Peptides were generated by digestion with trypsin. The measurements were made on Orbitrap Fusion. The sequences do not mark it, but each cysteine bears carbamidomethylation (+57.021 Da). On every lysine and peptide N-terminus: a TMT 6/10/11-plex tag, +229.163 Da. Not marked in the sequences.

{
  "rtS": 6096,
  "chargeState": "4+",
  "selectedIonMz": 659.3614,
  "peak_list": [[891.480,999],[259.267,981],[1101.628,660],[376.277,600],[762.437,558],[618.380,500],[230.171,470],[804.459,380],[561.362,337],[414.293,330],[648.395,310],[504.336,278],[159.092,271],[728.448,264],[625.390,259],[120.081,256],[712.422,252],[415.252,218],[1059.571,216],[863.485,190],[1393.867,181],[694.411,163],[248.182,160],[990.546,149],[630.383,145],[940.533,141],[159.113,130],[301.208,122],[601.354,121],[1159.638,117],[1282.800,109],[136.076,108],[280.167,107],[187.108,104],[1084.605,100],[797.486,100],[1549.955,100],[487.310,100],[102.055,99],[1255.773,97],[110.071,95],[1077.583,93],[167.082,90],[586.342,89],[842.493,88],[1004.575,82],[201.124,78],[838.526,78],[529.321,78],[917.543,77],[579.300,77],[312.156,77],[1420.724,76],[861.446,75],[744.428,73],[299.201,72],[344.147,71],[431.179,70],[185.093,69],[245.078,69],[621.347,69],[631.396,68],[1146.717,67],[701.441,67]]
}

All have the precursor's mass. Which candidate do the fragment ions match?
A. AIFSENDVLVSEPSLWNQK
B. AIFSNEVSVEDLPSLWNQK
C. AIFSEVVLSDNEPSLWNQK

Pick B, AIFSNEVSVEDLPSLWNQK.

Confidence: 99%
Interpreted peaks:
immonium E 102.06
immonium F 120.08
immonium W 159.09
internal VS-CO 159.11
internal PS-H2O 167.08
internal PS 185.09
internal VS 187.11
internal SL 201.12
intact tag 230.17
internal ED 245.08
b1+ 301.21
internal VED 344.15
y1+ 376.28
b2+ 414.29
internal SVED 431.18
y2-NH3+ 487.31
y2+ 504.34
b3+ 561.36
y3-NH3+ 601.35
y3+ 618.38
b4-H2O+ 630.38
b4+ 648.40
b5-H2O+ 744.43
b5+ 762.44
y4+ 804.46
a6+ 863.49
b6+ 891.48
y5+ 917.54
b7+ 990.55
y6+ 1004.58
b8-H2O+ 1059.57
b8+ 1077.58
y7-NH3+ 1084.61
y7+ 1101.63
b11+ 1420.72